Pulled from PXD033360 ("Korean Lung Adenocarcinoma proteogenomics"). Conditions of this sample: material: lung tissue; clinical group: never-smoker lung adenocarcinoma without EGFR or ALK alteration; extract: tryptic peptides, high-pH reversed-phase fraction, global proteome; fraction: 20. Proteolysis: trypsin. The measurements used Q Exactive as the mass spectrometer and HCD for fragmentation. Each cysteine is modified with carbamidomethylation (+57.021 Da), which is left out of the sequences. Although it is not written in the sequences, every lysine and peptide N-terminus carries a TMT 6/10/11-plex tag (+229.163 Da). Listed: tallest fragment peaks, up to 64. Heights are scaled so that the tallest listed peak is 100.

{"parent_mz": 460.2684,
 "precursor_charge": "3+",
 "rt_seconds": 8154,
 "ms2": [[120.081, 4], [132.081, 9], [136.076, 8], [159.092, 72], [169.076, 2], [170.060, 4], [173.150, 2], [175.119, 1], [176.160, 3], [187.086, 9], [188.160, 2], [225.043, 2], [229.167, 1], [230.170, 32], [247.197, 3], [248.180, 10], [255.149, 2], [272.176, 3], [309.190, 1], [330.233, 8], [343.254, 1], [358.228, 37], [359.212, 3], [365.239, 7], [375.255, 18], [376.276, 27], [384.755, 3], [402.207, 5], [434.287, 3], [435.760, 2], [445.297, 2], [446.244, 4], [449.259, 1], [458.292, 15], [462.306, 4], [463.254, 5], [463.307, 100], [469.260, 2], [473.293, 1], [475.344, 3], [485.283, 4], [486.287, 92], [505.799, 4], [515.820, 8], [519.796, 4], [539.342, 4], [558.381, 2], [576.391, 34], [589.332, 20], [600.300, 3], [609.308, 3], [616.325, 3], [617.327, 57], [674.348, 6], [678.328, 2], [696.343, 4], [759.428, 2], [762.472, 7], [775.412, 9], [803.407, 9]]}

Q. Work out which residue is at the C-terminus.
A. Lysine (K)

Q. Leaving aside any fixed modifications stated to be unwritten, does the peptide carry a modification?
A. No reportable modification.

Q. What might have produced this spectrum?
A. QQMWISK (almost certain)

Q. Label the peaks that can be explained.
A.
m/z 376.276: y1
m/z 463.307: y2
m/z 576.391: y3
m/z 762.472: y4
m/z 358.228: b1
m/z 486.287: b2
m/z 617.327: b3
m/z 803.407: b4
m/z 445.297: y2-H2O
m/z 558.381: y3-H2O
m/z 469.260: b2-NH3
m/z 600.300: b3-NH3
m/z 330.233: a1
m/z 458.292: a2
m/z 589.332: a3
m/z 775.412: a4
m/z 159.092: immonium W
m/z 230.170: intact tag